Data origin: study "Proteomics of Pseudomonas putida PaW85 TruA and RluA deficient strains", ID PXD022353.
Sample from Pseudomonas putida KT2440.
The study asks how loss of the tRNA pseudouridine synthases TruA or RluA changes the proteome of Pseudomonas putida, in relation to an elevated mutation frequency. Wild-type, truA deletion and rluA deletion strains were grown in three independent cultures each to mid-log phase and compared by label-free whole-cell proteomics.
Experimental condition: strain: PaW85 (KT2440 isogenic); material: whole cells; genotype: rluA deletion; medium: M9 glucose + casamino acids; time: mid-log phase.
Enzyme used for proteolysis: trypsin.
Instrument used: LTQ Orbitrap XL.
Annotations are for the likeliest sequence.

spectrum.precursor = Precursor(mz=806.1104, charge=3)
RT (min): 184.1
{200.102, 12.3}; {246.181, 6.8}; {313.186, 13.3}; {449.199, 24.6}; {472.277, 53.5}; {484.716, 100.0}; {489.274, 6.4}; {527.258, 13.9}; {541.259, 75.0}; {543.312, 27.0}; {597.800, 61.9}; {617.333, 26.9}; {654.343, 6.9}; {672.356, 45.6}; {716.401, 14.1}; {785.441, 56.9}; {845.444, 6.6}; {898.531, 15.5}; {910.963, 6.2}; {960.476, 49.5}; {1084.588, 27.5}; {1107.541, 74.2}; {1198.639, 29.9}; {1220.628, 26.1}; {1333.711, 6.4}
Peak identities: y(2) +VK at 246.181; y(4) +PE at 472.277; y(5) +A at 543.312; y(6) +E at 672.356; y(7) +I at 785.441; y(8) +L at 898.531; y(10) +DA at 1084.588; y(17)++ at 910.963; b(12)++ at 617.333; y(6)-H2O at 654.343; b(7)-NH3 at 716.401; int. NVV at 313.186
Assignment: GILNVVHGDKEAVDALIEAPEVK
Certainty: 90%
Modifications: none
Molecular formula: C107H178N28O35
Share of listed intensity explained: 38%
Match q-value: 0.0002
From protein: methylmalonate-semialdehyde dehydrogenase (CoA acylating) (mmsA-I, Q88Q97)
Location: 196-218
Protein's organism: Pseudomonas putida